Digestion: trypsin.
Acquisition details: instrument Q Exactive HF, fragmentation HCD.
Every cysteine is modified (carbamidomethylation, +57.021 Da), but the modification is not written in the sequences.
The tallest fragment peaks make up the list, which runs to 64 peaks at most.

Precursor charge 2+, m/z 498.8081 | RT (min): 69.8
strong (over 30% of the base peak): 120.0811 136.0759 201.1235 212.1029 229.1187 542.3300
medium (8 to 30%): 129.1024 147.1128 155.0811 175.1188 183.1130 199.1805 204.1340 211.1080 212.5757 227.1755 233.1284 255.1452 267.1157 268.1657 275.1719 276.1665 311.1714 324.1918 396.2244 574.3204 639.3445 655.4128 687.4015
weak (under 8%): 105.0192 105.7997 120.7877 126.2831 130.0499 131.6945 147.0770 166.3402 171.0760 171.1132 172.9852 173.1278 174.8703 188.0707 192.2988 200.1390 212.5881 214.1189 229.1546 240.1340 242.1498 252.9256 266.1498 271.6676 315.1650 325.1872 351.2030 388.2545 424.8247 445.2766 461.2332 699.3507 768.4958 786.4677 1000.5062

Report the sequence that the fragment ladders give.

A neutral mass of 995.602 Da follows from the precursor at m/z 498.8081 with charge 2+.

y series | from C-terminus | start H2O + H+ (19.018):
y1 147.1128: +128.0950 = K
y2 275.1719: +128.0591 = Q
y3 388.2545: +113.0826 = L/I
y4 445.2766: +57.0221 = G
y5 542.3300: +97.0534 = P
y6 655.4128: +113.0828 = L/I
y7 768.4958: +113.0830 = L/I
From the final y ion to the full peptide (MH+): 228.11 = perhaps D + L/I, or E + V, or M + P (order unknown)

Reading, N- to C-terminus: [gap 228.11]LLPGLQK (unresolved stretches are given as masses). Mass does not tell L from I, so L stands for either.

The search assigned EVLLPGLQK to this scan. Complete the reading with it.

EV accounts for the 228.11 gap (calc. 228.111).
Peptide mass: 995.602 Da (calculated).

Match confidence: confident, 99%
Peak identities:
- 129.1024: y(1)-H2O
- 147.1128: y(1)
- 201.1235: a(2)
- 211.1080: b(2)-H2O
- 229.1187: b(2)
- 268.1657: int(LPG)
- 271.6676: y(5)++
- 275.1719: y(2)
- 324.1918: b(3)-H2O
- 388.2545: y(3)
- 396.2244: int(PGLQ)
- 445.2766: y(4)
- 542.3300: y(5)
- 655.4128: y(6)
- 768.4958: y(7)